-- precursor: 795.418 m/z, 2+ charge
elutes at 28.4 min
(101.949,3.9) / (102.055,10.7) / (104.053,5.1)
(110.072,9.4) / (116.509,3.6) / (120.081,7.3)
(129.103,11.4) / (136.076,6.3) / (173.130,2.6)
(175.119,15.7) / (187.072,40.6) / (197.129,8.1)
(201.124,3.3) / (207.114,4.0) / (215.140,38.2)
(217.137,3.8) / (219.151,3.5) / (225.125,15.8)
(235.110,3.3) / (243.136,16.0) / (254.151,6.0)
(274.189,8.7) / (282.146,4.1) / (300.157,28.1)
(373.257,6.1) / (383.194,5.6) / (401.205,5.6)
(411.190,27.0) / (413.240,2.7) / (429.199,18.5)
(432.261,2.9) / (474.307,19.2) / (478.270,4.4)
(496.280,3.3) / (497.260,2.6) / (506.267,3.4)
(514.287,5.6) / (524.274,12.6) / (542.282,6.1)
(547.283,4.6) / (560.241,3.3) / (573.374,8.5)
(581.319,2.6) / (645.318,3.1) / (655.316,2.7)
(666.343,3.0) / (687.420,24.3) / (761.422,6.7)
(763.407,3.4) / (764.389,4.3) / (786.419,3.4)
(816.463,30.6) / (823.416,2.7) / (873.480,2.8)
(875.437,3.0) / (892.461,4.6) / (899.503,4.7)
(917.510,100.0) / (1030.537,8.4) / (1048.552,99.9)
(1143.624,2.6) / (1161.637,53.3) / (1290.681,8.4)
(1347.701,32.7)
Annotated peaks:
- 175.119: y1+
- 274.189: y2+
- 373.257: y3+
- 474.307: y4+
- 573.374: y5+
- 687.420: y6+
- 816.463: y7+
- 917.510: y8+
- 1048.552: y9+
- 1161.637: y10+
- 581.319: y10++
- 1290.681: y11+
- 1347.701: y12+
- 243.136: b2+
- 300.157: b3+
- 429.199: b4+
- 542.282: b5+
- 899.503: y8-H2O+
- 1030.537: y9-H2O+
- 1143.624: y10-H2O+
- 225.125: b2-H2O+
- 282.146: b3-H2O+
- 411.190: b4-H2O+
- 524.274: b5-H2O+
- 655.316: b6-H2O+
- 102.055: a1+
- 215.140: a2+
- 401.205: a4+
- 514.287: a5+
- 786.419: p-H2O++
- 173.130: internal VT-CO
- 187.072: internal GE
- 201.124: internal VT
- 413.240: internal LGEL
- 104.053: imm M
Candidate: ELGELMTENVTVVR - almost certain, 99%
PTMs: none
Molecular formula: C67H116N18O24S
Explained intensity: 83%
Backbone bonds with an ion: 12 of 13
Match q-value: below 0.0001
Protein match: succinate dehydrogenase (DEACI_2530, A0A8S0X5Q6)
Organism: Acididesulfobacillus acetoxydans
Order not shown by the fragments: E1-L2

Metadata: Source organism: Acididesulfobacillus acetoxydans. The sample: strain: DSM 29876; material: cells; medium: anoxic basal medium with glycerol and yeast extract; time: mid-exponential phase; treatment: nitrate as electron acceptor (20 mM nitrate). The proteins underwent trypsin digestion. Acquired on Orbitrap Exploris 480 with HCD.